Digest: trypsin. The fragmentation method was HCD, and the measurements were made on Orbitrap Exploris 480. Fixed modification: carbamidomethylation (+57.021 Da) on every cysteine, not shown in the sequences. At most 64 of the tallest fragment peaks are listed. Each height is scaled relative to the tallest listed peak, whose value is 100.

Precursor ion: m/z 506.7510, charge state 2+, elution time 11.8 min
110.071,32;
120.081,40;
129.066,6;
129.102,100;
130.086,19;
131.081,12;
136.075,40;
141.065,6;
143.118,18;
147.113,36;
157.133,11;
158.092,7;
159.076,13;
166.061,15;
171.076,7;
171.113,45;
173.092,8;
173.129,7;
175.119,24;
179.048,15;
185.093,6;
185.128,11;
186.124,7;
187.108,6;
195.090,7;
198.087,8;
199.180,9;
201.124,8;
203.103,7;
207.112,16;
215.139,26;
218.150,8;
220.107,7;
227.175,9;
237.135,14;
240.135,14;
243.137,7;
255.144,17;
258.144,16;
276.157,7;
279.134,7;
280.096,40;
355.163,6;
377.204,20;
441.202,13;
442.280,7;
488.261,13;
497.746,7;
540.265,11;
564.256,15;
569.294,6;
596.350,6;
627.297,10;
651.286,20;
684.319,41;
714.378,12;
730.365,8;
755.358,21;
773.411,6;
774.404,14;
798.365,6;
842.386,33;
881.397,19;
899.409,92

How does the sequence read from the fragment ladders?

The 2+ precursor ion, m/z 506.7510, has neutral mass 1011.487 Da.

With water plus a proton (19.018) as the starting point, the y ladder from the C-terminus reads:
y1 147.113: +128.095 = K
y2 276.157: +129.044 = E
y3 377.204: +101.047 = T
y4 540.265: +163.061 = Y
y5 627.297: +87.032 = S
y6 684.319: +57.022 = G
y7 755.358: +71.039 = A
y8 842.386: +87.028 = S
y9 899.409: +57.023 = G
From the last y ion up to MH+: 113.09 = L/I

b ladder (N-terminus first), start = proton (1.007):
b2 171.113: +170.106 = a gap consistent with A + V, or G + L/I
b3 258.144: +87.031 = S

With a calculated mass of 1011.487 Da, IGSAGSYTEK is the matched peptide. Telling L from I takes more than these masses.

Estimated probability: 99%
Peak assignments:
129.07,int. AG
129.10,y1-H2O
130.09,y1-NH3
131.08,int. SA-CO
136.08,imm(Y)
141.07,int. SA-H2O
143.12,a2
147.11,y1
159.08,int. SA
171.11,b2
240.14,b3-H2O
258.14,b3
276.16,y2
377.20,y3
441.20,y9-H2O++
497.75,precursor-H2O++
540.27,y4
627.30,y5
684.32,y6
755.36,y7
842.39,y8
881.40,y9-H2O
899.41,y9